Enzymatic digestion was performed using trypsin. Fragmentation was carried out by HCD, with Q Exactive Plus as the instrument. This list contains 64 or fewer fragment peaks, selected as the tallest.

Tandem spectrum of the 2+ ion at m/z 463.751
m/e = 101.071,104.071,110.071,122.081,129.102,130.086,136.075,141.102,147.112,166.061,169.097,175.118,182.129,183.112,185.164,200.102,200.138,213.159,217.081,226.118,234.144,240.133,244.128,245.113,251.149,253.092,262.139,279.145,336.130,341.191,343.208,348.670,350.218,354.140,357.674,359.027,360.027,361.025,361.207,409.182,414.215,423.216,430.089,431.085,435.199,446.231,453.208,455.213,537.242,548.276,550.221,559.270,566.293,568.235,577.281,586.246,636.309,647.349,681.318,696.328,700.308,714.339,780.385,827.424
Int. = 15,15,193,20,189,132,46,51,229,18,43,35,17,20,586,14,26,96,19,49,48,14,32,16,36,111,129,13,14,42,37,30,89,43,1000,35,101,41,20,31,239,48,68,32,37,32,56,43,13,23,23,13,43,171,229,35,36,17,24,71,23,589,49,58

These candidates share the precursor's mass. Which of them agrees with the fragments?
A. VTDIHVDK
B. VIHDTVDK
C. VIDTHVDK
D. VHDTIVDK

B
Matched fragment ions of the b and y series: 7 for A, 12 for B, 10 for C and 8 for D.

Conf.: 0.99
What each peak is: immonium H (110.071), y1-H2O (129.102), y1-NH3 (130.086), y1 (147.112), a2 (185.164), b2 (213.159), int(DT) (217.081), y2-H2O (244.128), y2-NH3 (245.113), int(IH) (251.149), int(HD) (253.092), y2 (262.139), int(HDT-H2O) (336.130), y6-H2O(2+) (348.670), b3 (350.218), int(HDT) (354.140), y6(2+) (357.674), y3 (361.207), y7(2+) (414.215), int(HDTV) (453.208), b5-H2O (548.276), y5-H2O (559.270), b5 (566.293), y5 (577.281), b6-H2O (647.349), y6-H2O (696.328), y6 (714.339), b7 (780.385), y7 (827.424)